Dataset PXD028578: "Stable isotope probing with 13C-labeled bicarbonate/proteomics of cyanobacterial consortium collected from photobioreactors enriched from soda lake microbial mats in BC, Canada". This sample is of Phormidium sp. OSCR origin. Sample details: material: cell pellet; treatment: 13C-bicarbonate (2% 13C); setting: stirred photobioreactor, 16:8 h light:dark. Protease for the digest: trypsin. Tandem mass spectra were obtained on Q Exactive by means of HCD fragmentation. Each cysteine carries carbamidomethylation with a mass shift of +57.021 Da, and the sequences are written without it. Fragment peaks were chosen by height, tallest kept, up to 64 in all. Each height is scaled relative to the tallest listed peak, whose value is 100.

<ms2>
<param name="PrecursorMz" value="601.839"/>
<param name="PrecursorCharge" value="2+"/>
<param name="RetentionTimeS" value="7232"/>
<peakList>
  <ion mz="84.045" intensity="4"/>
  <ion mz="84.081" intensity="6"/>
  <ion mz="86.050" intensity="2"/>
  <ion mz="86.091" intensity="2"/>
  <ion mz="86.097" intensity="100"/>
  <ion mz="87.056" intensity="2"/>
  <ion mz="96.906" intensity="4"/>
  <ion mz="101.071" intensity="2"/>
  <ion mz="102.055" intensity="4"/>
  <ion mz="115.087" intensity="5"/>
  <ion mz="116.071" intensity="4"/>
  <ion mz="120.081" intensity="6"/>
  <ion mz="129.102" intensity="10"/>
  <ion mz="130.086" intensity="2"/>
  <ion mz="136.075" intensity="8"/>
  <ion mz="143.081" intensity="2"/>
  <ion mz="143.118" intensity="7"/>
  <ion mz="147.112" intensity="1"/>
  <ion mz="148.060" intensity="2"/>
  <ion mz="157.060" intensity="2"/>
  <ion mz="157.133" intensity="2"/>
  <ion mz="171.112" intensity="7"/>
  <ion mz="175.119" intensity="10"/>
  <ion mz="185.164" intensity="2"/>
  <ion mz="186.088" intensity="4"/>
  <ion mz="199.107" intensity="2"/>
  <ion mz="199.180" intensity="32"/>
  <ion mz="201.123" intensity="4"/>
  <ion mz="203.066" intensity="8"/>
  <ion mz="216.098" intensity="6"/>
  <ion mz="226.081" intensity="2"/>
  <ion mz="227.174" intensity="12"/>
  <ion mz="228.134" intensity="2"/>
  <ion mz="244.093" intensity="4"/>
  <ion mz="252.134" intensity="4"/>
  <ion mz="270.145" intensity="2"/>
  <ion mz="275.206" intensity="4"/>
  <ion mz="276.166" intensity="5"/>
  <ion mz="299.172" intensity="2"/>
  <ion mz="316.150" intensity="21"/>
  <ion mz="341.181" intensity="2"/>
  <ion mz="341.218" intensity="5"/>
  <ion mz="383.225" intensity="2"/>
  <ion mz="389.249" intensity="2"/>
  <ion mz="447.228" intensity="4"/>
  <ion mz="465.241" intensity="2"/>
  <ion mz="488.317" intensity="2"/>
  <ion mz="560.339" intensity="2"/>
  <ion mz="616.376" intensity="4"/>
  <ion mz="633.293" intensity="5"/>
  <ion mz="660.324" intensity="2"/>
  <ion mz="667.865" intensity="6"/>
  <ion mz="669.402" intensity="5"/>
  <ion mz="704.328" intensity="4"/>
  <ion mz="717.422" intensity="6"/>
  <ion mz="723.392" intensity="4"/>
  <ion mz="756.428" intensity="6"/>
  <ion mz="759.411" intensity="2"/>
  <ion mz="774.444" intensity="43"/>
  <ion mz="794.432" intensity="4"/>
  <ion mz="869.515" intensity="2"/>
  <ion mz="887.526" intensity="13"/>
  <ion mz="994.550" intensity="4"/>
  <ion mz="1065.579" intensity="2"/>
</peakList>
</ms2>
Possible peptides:
#1 SDLLGTQVITR, 95%
Modifications: none; Elemental formula: C51H91N15O18; Calculated mass: 1201.6667 Da; Matched intensity: 55%; Bonds covered: 9 of 10; Residues the ladder does not order: S1-D2
Peaks accounted for:
* 175.119 = y1
* 276.166 = y2
* 389.249 = y3
* 488.317 = y4
* 616.376 = y5
* 717.422 = y6
* 774.444 = y7
* 887.526 = y8
* 203.066 = b2
* 316.150 = b3
* 756.428 = y7-H2O
* 869.515 = y8-H2O
* 143.118 = int LG-CO
* 171.112 = int LG
* 228.134 = int QV
* 84.045 = Imm-Q-NH3
* 86.097 = Imm-L/I
* 101.071 = Imm-Q
Likely also present: IINEPTAASLAYGLDKK, 3+, precursor 602.00. Ions: y1 147.112, b2 227.174, y2 275.206, b3 341.218, y5 560.339, y7 794.432, y9 994.550